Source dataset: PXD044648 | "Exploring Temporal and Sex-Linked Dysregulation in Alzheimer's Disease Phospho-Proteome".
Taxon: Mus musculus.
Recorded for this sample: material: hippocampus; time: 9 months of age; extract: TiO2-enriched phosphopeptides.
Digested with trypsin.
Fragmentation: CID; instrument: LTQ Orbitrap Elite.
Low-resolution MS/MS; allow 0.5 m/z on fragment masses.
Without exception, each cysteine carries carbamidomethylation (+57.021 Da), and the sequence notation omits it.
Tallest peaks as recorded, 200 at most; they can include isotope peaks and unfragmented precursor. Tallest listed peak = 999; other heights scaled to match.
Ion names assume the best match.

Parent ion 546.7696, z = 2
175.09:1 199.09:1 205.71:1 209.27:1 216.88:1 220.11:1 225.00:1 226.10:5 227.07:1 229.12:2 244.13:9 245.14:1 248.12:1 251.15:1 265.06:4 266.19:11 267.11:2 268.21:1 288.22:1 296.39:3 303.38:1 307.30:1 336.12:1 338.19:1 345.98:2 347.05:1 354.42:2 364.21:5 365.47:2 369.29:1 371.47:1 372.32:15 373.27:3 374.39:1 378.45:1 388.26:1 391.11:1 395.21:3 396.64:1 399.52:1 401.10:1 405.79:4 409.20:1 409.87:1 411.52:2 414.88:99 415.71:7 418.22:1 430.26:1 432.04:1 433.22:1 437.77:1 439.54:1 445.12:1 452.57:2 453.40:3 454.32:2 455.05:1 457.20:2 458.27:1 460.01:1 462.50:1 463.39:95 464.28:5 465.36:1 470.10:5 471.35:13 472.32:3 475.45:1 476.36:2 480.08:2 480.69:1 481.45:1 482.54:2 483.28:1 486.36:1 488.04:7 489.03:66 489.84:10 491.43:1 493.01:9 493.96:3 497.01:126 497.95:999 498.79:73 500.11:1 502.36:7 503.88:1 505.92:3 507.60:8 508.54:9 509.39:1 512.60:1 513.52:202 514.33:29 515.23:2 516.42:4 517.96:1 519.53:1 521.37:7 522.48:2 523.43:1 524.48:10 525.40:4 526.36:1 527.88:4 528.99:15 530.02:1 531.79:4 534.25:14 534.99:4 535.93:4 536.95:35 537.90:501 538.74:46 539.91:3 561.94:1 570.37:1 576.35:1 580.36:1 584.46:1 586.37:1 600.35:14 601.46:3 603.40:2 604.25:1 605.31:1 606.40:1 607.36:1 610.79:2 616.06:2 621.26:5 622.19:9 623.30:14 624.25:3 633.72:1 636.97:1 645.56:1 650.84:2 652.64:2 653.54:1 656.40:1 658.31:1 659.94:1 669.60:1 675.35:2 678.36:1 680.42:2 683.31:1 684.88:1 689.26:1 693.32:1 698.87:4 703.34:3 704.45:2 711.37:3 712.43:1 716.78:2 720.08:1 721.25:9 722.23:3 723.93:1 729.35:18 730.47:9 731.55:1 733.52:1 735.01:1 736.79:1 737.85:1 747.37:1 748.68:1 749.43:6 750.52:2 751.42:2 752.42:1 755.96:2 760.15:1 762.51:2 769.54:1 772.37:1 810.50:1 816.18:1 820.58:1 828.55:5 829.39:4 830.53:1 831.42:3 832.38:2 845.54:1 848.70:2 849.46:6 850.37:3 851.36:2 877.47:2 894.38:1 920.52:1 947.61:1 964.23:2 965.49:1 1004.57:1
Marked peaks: 537.90 precursor-H2O++
Best hit: KLQTEEGCK - 0.90
Error: -3.2 ppm
Bonds covered: 0 of 8
From protein: Cytochrome P450 1B1 (Cyp1b1, Q64429)
Residues: 535-543
Protein's organism: Mus musculus
Order taken from the database: K1-K9